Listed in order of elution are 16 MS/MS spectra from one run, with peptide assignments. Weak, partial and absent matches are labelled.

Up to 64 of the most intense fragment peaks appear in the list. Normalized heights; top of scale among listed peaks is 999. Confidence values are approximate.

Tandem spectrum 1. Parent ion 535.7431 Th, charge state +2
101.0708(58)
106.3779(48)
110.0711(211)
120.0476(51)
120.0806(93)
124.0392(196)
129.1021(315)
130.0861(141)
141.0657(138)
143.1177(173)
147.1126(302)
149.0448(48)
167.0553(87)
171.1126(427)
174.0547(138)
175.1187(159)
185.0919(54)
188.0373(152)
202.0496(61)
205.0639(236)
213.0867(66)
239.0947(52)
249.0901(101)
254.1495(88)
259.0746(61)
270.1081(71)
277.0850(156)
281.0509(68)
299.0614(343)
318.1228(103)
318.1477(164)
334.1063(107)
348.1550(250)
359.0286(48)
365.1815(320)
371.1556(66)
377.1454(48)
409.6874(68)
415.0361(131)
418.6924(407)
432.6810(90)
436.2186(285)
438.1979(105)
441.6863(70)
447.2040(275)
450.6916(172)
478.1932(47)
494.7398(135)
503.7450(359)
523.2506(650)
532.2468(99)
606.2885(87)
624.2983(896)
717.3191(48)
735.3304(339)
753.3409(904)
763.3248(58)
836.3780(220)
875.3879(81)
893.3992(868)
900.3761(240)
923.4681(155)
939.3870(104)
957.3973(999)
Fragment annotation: y1-H2O+ 129.1021; y1-NH3+ 130.0861; a2+ 143.1177; y1+ 147.1126; b2+ 171.1126; internal GM(+15.99) 205.0639; internal M(+15.99)E-CO 249.0901; b3-CH4SO+ 254.1495; internal M(+15.99)E-H2O 259.0746; internal M(+15.99)E 277.0850; b3+ 318.1477; internal GM(+15.99)E 334.1063; y2-NH3+ 348.1550; y2+ 365.1815; internal SAW(+31.99) 377.1454; y7-CH4SO++ 418.6924; y3+ 436.2186; y7-H2O++ 441.6863; y7++ 450.6916; internal TSAW(+31.99) 478.1932; prec-CH4SO++ 503.7450; y4+ 523.2506; y5-H2O+ 606.2885; y5+ 624.2983; y6-H2O+ 735.3304; y6+ 753.3409; y7-CH4SO+ 836.3780; y8-CH4SO+ 893.3992; y7+ 900.3761; y8-H2O+ 939.3870; y8+ 957.3973
Best match: LGM(+15.99)ETSAW(+31.99)K
Confidence in the match: fairly high, 90%
Modifications: oxidation on M3 and dioxidation on W8 | Error: -3.1 ppm

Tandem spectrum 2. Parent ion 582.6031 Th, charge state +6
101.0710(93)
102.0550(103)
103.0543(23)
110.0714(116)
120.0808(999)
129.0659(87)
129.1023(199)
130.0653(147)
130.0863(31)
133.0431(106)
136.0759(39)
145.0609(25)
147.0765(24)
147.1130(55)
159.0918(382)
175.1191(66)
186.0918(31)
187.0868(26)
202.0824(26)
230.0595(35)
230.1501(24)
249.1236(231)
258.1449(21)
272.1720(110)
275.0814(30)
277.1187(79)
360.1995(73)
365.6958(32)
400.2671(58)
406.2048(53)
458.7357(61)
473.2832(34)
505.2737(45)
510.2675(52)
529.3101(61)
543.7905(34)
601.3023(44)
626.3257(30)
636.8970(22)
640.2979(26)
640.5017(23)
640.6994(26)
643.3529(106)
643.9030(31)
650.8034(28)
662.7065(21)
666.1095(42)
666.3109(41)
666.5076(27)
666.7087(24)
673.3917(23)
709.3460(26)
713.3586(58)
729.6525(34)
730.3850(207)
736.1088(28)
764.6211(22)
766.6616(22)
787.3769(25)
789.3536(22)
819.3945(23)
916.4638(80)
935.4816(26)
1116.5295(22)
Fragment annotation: immonium E 102.0550; immonium H 110.0714; immonium F 120.0808; immonium C(cam) 133.0431; internal SG 145.0609; immonium W 159.0918; y1+ 175.1191; internal NS 202.0824; internal KE-CO 230.1501; a2+ 249.1236; internal KE 258.1449; y2+ 272.1720; internal C(+57.02)N 275.0814; b2+ 277.1187; y6++ 365.6958; y3+ 400.2671; y7++ 458.7357; y4+ 529.3101; y9++ 543.7905; y10++ 601.3023; y5-NH3+ 626.3257; y5+ 643.3529; y12++ 709.3460; y6-NH3+ 713.3586; y6+ 730.3850; y13++ 789.3536; y7+ 916.4638
Best match: FEC(+57.02)NSGFKIEGHKEIHC(+57.02)SEN(+0.98)GLWSNEKPR
Confidence in the match: fairly high, 90%
Modifications: carbamidomethylation on C3, carbamidomethylation on C17 and deamidation on N20 | Error: -2.3 ppm

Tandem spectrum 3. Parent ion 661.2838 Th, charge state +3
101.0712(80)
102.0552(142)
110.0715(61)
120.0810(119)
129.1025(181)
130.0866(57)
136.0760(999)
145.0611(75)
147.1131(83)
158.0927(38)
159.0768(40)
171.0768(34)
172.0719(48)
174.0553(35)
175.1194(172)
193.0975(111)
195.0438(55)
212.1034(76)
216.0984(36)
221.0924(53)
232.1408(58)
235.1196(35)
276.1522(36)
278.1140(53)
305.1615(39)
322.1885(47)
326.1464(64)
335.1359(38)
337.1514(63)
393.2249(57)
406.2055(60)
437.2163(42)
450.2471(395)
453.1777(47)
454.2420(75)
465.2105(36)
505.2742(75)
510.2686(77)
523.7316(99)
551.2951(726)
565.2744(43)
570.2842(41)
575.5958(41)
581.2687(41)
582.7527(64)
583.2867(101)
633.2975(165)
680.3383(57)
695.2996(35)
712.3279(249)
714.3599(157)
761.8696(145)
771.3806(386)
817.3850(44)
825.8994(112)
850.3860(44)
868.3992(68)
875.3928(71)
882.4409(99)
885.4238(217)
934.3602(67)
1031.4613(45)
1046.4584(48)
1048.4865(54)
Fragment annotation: immonium E 102.0552; immonium F 120.0810; immonium Y 136.0760; y1-NH3+ 158.0927; internal TG 159.0768; internal NG 172.0719; y1+ 175.1194; internal GY-CO 193.0975; a2+ 195.0438; internal PN 212.1034; internal GY 221.0924; y5++ 276.1522; internal YN 278.1140; y2-NH3+ 305.1615; y2+ 322.1885; internal PNN 326.1464; internal YNG 335.1359; y3+ 393.2249; y4+ 450.2471; internal PNNK 454.2420; y5+ 551.2951; internal PNNKE 583.2867; internal PNNKEE 712.3279; y6+ 714.3599; y7+ 771.3806; y8-NH3+ 868.3992; y8+ 885.4238; b8+ 934.3602; y9-NH3+ 1031.4613; y9+ 1048.4865
Best match: C(+47.98)APNNKEEYNGYTGAFR
Confidence in the match: medium, 70%

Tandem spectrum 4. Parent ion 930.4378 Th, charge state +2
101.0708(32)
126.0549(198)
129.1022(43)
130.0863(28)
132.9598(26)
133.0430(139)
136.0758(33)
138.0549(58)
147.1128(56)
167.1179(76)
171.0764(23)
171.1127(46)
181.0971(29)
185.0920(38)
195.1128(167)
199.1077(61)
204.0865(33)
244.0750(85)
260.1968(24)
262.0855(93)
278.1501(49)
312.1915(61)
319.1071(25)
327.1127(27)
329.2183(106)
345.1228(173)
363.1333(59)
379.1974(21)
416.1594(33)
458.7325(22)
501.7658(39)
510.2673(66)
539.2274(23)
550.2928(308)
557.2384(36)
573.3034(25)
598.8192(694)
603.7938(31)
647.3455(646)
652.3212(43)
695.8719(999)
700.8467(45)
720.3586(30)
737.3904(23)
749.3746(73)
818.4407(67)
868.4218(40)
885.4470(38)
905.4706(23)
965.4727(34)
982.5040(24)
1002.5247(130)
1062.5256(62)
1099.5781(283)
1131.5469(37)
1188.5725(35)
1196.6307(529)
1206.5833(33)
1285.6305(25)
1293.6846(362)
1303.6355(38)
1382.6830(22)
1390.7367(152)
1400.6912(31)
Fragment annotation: immonium Q 101.0708; y1-H2O+ 129.1022; y1-NH3+ 130.0863; a1+ 133.0430; immonium Y 136.0758; y1+ 147.1128; b2-H2O+ 244.0750; y2+ 260.1968; b2+ 262.0855; b3-H2O+ 345.1228; b3+ 363.1333; b5-H2O+ 539.2274; b5+ 557.2384; y10++ 603.7938; y11++ 652.3212; y12++ 700.8467; y13++ 749.3746; y10-H2O+ 1188.5725; y10+ 1206.5833; y11-H2O+ 1285.6305; y11+ 1303.6355; y12-H2O+ 1382.6830; y12+ 1400.6912
Best match: C(+57.02)TTPPPPPSP(+15.99)TYQC(+57.02)LK
Confidence in the match: very low, 15%
Alternatives: C(+57.02)TTPPPPP(+15.99)SPTYQC(+57.02)LK [very low, 10%]; C(+57.02)TTPPPP(+15.99)PSPTYQC(+57.02)LK [very low, 10%]

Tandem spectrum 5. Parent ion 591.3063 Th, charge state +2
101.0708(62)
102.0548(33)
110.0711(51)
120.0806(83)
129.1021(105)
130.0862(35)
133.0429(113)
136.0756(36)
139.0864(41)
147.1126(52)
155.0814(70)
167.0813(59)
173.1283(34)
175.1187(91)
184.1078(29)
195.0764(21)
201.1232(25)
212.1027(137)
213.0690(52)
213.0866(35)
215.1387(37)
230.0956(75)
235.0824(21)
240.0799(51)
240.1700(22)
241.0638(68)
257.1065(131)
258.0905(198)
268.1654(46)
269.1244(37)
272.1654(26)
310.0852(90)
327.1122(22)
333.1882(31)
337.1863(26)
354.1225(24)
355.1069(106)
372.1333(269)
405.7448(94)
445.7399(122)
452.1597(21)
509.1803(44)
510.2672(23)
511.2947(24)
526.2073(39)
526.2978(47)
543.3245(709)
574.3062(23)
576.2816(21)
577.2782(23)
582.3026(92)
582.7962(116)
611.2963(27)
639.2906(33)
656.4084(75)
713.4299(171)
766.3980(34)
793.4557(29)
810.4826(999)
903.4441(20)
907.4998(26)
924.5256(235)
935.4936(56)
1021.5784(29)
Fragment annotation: a1+ 133.0429; internal PG 155.0814; y1+ 175.1187; internal PN-CO 184.1078; internal PN 212.1027; a2+ 230.0956; b2-H2O+ 240.0799; b2+ 258.0905; internal PGI 268.1654; internal NPG 269.1244; y5++ 272.1654; y3+ 333.1882; b3-H2O+ 354.1225; b3-NH3+ 355.1069; b3+ 372.1333; y8++ 405.7448; b4-NH3+ 452.1597; b5-NH3+ 509.1803; y10++ 511.2947; b5+ 526.2073; y5-NH3+ 526.2978; y5+ 543.3245; prec-H2O++ 582.3026; prec-NH3++ 582.7962; a6+ 611.2963; b6+ 639.2906; y6+ 656.4084; y7+ 713.4299; y8-NH3+ 793.4557; y8+ 810.4826; y9-NH3+ 907.4998; y9+ 924.5256; y10+ 1021.5784
Best match: C(+57.02)PNPGIPIGTR
Confidence in the match: high, 99%
Modifications: carbamidomethylation on C1 | Error: -3.6 ppm

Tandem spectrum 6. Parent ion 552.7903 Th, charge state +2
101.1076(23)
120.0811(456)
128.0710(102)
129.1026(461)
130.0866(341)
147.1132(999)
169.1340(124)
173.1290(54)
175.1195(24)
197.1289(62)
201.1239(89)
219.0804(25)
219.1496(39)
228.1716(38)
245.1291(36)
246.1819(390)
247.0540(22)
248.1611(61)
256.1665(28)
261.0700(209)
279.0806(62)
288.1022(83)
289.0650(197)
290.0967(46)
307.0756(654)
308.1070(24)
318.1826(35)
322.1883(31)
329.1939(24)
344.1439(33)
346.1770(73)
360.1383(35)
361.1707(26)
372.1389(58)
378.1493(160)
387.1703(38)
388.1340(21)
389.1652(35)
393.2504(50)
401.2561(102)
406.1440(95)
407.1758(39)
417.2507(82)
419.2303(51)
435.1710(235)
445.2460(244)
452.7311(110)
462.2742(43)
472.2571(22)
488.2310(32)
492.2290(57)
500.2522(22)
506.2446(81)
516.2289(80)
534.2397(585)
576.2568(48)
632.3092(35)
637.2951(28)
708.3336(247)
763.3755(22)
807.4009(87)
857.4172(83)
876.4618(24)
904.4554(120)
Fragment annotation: immonium F 120.0811; a2+ 173.1290; y1+ 175.1195; b2+ 201.1239; y2+ 322.1883; y7++ 452.7311; y4+ 637.2951; y5+ 708.3336; y6+ 807.4009; y7+ 904.4554
Best match: LSPVAE(+57.02)EFR
Confidence in the match: low, 40%
Alternatives: LSPVAEE(+57.02)FR [very low, 35%]

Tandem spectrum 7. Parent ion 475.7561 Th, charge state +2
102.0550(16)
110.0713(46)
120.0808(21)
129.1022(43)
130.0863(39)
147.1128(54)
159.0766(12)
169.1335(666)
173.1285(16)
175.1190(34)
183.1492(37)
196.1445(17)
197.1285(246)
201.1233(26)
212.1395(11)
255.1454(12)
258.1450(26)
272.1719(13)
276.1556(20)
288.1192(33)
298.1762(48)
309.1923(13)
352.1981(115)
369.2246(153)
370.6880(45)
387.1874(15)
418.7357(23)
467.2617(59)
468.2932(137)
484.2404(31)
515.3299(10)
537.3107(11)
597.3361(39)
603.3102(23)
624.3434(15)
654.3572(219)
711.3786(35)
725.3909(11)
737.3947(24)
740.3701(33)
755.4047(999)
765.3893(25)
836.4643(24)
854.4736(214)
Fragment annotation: immonium H 110.0713; y1-H2O+ 129.1022; y1-NH3+ 130.0863; y1+ 147.1128; a2+ 183.1492; b5-H2O++ 258.1450; y7++ 370.6880; y6+ 603.3102; y7+ 740.3701
Best match: PIHANVGDK
Confidence in the match: medium, 65%

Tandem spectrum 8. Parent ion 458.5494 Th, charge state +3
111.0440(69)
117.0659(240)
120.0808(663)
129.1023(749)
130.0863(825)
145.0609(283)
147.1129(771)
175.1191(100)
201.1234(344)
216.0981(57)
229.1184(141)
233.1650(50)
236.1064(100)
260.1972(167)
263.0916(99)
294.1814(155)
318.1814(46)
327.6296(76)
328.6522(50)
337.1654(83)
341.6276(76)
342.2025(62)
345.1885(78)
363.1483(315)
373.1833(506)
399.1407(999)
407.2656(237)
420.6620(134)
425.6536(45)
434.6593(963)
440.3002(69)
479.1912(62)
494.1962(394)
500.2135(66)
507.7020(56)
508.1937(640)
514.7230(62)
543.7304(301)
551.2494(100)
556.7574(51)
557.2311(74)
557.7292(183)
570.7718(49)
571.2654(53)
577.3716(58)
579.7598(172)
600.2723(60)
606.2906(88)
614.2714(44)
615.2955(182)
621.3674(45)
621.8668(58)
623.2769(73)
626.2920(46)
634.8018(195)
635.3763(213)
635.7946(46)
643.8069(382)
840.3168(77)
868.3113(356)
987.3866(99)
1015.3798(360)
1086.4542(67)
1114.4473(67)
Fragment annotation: a2+ 117.0659; immonium F 120.0808; y1-H2O+ 129.1023; y1-NH3+ 130.0863; b2+ 145.0609; y1+ 147.1129; b3+ 216.0981; y2+ 260.1972; internal AFV 318.1814; y9-NH3++ 514.7230; y10-H2O++ 570.7718; y10-NH3++ 571.2654; y5+ 577.3716; y11-H2O++ 606.2906; y11++ 615.2955; b7-H2O+ 626.2920; y12-H2O++ 634.8018; y12++ 643.8069; a9+ 840.3168; b9+ 868.3113; a10+ 987.3866; b10+ 1015.3798; a11+ 1086.4542; b11+ 1114.4473
Best match: SGALNSNDAFVLK with a calcium ion in place of two protons (+37.947 Da); the site is not settled
Confidence in the match: fairly high, 90%

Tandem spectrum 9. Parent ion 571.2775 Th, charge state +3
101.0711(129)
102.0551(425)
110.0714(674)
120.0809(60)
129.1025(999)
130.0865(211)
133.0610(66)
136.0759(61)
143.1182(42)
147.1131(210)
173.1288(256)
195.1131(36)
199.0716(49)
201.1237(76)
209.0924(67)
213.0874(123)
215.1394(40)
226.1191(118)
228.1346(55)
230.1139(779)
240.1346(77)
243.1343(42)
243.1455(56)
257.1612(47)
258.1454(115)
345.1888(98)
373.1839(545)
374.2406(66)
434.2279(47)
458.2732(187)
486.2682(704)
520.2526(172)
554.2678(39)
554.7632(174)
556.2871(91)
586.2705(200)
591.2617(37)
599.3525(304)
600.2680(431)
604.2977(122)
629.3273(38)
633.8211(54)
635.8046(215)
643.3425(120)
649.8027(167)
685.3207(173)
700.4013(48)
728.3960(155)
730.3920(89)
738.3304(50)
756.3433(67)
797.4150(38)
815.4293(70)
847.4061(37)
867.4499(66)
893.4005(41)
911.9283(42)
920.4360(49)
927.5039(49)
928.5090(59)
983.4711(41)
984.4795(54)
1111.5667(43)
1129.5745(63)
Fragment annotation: a1+ 102.0551; immonium H 110.0714; immonium F 120.0809; y1+ 133.0610; y2-NH3+ 213.0874; y2+ 230.1139; b7++ 434.2279; b9++ 520.2526; b10-H2O++ 591.2617; b10++ 600.2680; b11++ 649.8027; b12++ 685.3207; b6+ 730.3920; b7+ 867.4499
Best match: ERFPSLHGDC(+57.02)VALPN
Confidence in the match: high, 99%
Modifications: carbamidomethylation on C10 | Error: -2.4 ppm

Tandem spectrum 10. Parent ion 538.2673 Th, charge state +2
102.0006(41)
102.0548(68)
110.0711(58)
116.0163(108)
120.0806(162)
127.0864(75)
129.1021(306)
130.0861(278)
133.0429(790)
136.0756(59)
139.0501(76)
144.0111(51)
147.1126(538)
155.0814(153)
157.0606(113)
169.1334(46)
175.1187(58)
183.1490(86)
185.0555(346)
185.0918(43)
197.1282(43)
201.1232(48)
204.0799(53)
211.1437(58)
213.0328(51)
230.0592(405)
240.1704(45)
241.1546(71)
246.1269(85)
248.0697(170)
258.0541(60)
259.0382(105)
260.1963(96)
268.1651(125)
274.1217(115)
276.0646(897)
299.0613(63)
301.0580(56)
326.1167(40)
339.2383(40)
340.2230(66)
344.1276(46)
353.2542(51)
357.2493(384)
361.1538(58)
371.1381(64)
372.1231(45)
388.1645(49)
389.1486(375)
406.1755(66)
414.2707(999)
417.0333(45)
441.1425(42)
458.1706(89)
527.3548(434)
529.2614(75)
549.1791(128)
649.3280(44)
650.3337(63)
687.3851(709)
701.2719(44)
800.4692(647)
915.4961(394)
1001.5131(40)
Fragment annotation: internal GP-CO 127.0864; y1-H2O+ 129.1021; y1-NH3+ 130.0861; a1+ 133.0429; y1+ 147.1126; internal GP 155.0814; internal PL-CO 183.1490; internal PL 211.1437; internal LC(+57.02)-CO 246.1269; a2+ 248.0697; b2-H2O+ 258.0541; y2+ 260.1963; internal IGP 268.1651; internal LC(+57.02) 274.1217; b2+ 276.0646; y3-H2O+ 339.2383; y3-NH3+ 340.2230; y3+ 357.2493; a3+ 361.1538; b3-H2O+ 371.1381; b3+ 389.1486; y4+ 414.2707; y5+ 527.3548; prec-H2O++ 529.2614; b4+ 549.1791; y6+ 687.3851; b6-H2O+ 701.2719; y7+ 800.4692; y8+ 915.4961
Best match: C(+57.02)DLC(+57.02)IGPLK
Confidence in the match: high, 99%
Modifications: carbamidomethylation on C1 and carbamidomethylation on C4 | Error: -0.1 ppm

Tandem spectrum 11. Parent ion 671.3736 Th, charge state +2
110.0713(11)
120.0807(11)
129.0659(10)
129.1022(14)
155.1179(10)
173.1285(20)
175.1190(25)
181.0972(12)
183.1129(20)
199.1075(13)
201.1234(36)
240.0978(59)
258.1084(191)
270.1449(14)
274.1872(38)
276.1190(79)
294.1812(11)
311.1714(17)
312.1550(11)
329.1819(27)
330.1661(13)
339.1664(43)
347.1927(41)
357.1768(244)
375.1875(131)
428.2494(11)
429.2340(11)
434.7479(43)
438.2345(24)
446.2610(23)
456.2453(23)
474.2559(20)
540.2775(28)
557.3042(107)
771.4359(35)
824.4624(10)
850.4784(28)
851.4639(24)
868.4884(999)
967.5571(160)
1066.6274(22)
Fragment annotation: internal TV-CO 173.1285; y1+ 175.1190; internal PT-H2O 181.0972; internal TV-H2O 183.1129; internal PT 199.1075; internal TV 201.1234; b3-H2O+ 258.1084; y2+ 274.1872; b3+ 276.1190; a4+ 347.1927; b4-H2O+ 357.1768; b4+ 375.1875; y8++ 434.7479; a5+ 446.2610; b5-H2O+ 456.2453; b5+ 474.2559; y5-NH3+ 540.2775; y5+ 557.3042; y7+ 771.4359; y8-H2O+ 850.4784; y8-NH3+ 851.4639; y8+ 868.4884; y9+ 967.5571; y10+ 1066.6274
Best match: SSTVVPTLPGEVR
Confidence in the match: high, 99%
Modifications: none | Error: +2.0 ppm

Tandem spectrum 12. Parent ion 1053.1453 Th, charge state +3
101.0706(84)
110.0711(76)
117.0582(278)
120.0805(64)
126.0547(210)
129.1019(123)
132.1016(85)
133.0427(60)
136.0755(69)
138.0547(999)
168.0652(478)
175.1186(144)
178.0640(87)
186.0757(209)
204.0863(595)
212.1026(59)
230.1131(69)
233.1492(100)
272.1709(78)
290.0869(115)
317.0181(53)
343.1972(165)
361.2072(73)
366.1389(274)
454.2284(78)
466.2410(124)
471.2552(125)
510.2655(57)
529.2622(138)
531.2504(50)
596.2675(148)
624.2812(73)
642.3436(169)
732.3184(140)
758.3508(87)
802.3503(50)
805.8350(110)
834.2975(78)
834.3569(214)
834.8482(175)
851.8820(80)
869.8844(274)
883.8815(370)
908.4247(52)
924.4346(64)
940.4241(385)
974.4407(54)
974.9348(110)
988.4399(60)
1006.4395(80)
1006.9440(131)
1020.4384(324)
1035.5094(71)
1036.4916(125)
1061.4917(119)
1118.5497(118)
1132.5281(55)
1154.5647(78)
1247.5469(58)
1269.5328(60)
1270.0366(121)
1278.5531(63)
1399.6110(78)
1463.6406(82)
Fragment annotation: immonium Q 101.0706; immonium H 110.0711; y1+ 132.1016; immonium C(cam) 133.0427; y2+ 233.1492; y3-H2O+ 343.1972; y3+ 361.2072; b4+ 466.2410; y4-H2O+ 471.2552; b10++ 531.2504; b12++ 624.2812; b14++ 732.3184; b15++ 805.8350; b17++ 883.8815; b9+ 924.4346; b18++ 940.4241; b19++ 1020.4384; b10+ 1061.4917; y10+ 1118.5497; b11+ 1132.5281; b12+ 1247.5469; b24-H2O++ 1269.5328; b24-H2O++ 13C 1270.0366; b14+ 1463.6406
Best match: RPPDAGGC(+57.02)LHADTDM(+15.99)GVLC(+57.02)PTGC(+57.02)TLQQTL
Confidence in the match: high, 99%
Modifications: carbamidomethylation on C8, oxidation on M15, carbamidomethylation on C19 and carbamidomethylation on C23 | Error: +1.4 ppm

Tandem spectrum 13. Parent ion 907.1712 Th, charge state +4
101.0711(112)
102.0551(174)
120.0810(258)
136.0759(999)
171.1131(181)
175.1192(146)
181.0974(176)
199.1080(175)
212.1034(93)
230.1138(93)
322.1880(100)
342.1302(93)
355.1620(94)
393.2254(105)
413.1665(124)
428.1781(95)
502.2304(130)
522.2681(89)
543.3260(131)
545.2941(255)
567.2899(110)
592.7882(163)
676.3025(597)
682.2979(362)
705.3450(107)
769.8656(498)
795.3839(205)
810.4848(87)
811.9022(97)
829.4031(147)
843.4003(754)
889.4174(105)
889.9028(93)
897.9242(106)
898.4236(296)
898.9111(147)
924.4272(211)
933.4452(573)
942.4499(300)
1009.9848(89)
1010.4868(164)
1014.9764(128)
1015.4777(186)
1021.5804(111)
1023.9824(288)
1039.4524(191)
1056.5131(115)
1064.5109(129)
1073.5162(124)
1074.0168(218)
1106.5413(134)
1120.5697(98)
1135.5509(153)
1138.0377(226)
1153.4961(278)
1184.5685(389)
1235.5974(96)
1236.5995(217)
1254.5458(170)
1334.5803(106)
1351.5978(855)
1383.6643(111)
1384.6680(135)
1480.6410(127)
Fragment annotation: immonium Q 101.0711; immonium E 102.0551; immonium F 120.0810; immonium Y 136.0759; internal PT-CO 171.1131; y1+ 175.1192; internal PT-H2O 181.0974; internal PT 199.1080; y2+ 322.1880; internal PQE 355.1620; y3+ 393.2254; internal PTND 428.1781; internal PQEF 502.2304; y4+ 522.2681; b10++ 592.7882; y11++ 676.3025; y5+ 682.2979; b12++ 705.3450; b13++ 769.8656; y6+ 795.3839; b14++ 843.4003; y7+ 924.4272; b16-H2O++ 933.4452; b16++ 942.4499; b17-H2O++ 1014.9764; b17-NH3++ 1015.4777; b17++ 1023.9824; y8+ 1039.4524; b9+ 1056.5131; b18-H2O++ 1064.5109; b18++ 1073.5162; b18++ 13C 1074.0168; b19++ 1138.0377; y9+ 1153.4961; b10+ 1184.5685; y10+ 1254.5458; y11-NH3+ 1334.5803; y11+ 1351.5978; y12+ 1480.6410
Best match: KLC(+57.02)M(+15.99)AALS(+27.99)HQPQEFPTYVEPTNDEIC(+57.02)EAFR
Confidence in the match: low, 40%
Alternatives: (+27.99)-KLC(+57.02)M(+15.99)AALSHQPQEFPTYVEPTNDEIC(+57.02)EAFR [very low, 35%]

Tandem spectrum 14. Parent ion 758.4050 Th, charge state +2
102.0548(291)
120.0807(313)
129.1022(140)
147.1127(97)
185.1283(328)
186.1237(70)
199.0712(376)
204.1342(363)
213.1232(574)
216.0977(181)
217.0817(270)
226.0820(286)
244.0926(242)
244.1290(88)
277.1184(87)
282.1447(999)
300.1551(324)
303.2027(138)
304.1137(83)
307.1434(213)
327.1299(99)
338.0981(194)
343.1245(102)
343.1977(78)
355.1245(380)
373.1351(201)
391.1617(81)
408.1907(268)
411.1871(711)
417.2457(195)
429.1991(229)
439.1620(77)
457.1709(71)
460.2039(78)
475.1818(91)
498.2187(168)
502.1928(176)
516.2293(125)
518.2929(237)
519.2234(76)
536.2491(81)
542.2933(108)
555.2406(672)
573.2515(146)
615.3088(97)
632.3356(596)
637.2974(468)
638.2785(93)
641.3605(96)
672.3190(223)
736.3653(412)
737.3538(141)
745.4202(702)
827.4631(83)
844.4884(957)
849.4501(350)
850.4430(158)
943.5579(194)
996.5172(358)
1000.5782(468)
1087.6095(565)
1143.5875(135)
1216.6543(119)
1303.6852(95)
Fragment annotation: immonium E 102.0548; y1-H2O+ 129.1022; y1+ 147.1127; a2+ 185.1283; y2-H2O+ 186.1237; internal SE-H2O 199.0712; y2+ 204.1342; b2+ 213.1232; internal NT 216.0977; internal SE 217.0817; internal SGV 244.1290; b3-H2O+ 282.1447; b3+ 300.1551; y3+ 303.2027; internal SES 304.1137; internal SGVV 343.1977; b4-H2O+ 411.1871; y4+ 417.2457; b4+ 429.1991; b5-H2O+ 498.2187; b5+ 516.2293; y5+ 518.2929; b6-H2O+ 555.2406; b6+ 573.2515; y6-NH3+ 615.3088; y6+ 632.3356; b7+ 672.3190; y7+ 745.4202; y8-NH3+ 827.4631; y8+ 844.4884; y9+ 943.5579; y10+ 1000.5782; y11+ 1087.6095; y12+ 1216.6543; y13+ 1303.6852
Best match: (+27.99)-AISESGVVINTNVGK
Confidence in the match: fairly high, 90%
Modifications: formylation on the N-terminus | Error: +0.9 ppm

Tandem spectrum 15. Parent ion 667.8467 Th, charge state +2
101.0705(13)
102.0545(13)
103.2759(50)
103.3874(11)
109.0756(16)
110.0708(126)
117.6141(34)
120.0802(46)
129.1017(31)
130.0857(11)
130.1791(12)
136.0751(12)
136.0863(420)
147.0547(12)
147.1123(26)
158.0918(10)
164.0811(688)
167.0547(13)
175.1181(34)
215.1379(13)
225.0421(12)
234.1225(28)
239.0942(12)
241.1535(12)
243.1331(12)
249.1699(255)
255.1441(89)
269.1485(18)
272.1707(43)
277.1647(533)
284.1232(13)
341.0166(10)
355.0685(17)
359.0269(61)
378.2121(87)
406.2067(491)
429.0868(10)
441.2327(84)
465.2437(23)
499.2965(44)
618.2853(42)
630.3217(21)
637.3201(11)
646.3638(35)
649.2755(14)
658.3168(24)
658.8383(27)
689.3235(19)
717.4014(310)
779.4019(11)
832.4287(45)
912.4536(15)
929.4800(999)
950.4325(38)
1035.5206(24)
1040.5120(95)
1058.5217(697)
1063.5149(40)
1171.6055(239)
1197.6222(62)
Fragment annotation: immonium E 102.0545; immonium H 110.0708; immonium F 120.0802; a1+ 136.0863; y1-NH3+ 158.0918; b1+ 164.0811; y1+ 175.1181; internal LE-CO 215.1379; internal LE 243.1331; a2+ 249.1699; y2-NH3+ 255.1441; y2+ 272.1707; b2+ 277.1647; internal PDA 284.1232; a3+ 378.2121; b3+ 406.2067; y9++ 465.2437; y5+ 499.2965; b5+ 618.2853; y6+ 646.3638; prec-H2O++ 658.8383; b6+ 689.3235; y7+ 717.4014; y8+ 832.4287; y9-NH3+ 912.4536; y9+ 929.4800; b9+ 950.4325; a10+ 1035.5206; y10-H2O+ 1040.5120; y10+ 1058.5217; b10+ 1063.5149; y11+ 1171.6055
Best match: (+26.02)-HLEPDAFGGLPR
Confidence in the match: medium, 80%

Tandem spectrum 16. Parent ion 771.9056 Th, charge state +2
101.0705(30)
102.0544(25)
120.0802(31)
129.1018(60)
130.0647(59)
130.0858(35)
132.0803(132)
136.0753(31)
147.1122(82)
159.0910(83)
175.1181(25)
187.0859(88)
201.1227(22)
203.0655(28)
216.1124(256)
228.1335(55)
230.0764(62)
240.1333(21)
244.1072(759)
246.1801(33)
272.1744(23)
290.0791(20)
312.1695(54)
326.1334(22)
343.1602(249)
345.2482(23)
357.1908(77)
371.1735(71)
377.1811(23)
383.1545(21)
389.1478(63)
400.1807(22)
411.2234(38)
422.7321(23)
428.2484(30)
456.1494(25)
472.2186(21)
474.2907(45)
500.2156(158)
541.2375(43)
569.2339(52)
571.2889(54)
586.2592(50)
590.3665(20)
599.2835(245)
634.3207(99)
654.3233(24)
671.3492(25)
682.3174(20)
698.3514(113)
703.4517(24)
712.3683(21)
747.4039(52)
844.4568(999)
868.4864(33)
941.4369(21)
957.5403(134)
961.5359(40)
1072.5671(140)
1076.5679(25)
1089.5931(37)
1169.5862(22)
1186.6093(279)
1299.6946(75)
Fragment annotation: immonium E 102.0544; y1-H2O+ 129.1018; y1-NH3+ 130.0858; y1+ 147.1122; immonium W 159.0910; a2+ 216.1124; internal IN 228.1335; internal ND 230.0764; b2+ 244.1072; y2+ 246.1801; internal C(+57.02)E 290.0791; internal IND 343.1602; y3+ 345.2482; b3+ 357.1908; internal PLC(+57.02) 371.1735; internal C(+57.02)EV 389.1478; y7++ 422.7321; y4+ 474.2907; internal PLC(+57.02)E 500.2156; b5-NH3+ 569.2339; b5+ 586.2592; internal PLC(+57.02)EV 599.2835; y5+ 634.3207; b6-NH3+ 682.3174; internal PLC(+57.02)EVV 698.3514; y6+ 747.4039; y7+ 844.4568; y8+ 957.5403; y9+ 1072.5671; y10-NH3+ 1169.5862; y10+ 1186.6093; y11+ 1299.6946
Best match: GWINDIPLC(+57.02)EVVK
Confidence in the match: high, 99%
Modifications: carbamidomethylation on C9 | Error: +3.5 ppm

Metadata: The sample under study is from Mus musculus. Recorded for this sample: material: blood plasma. Digestion: trypsin. Fragmentation type: HCD.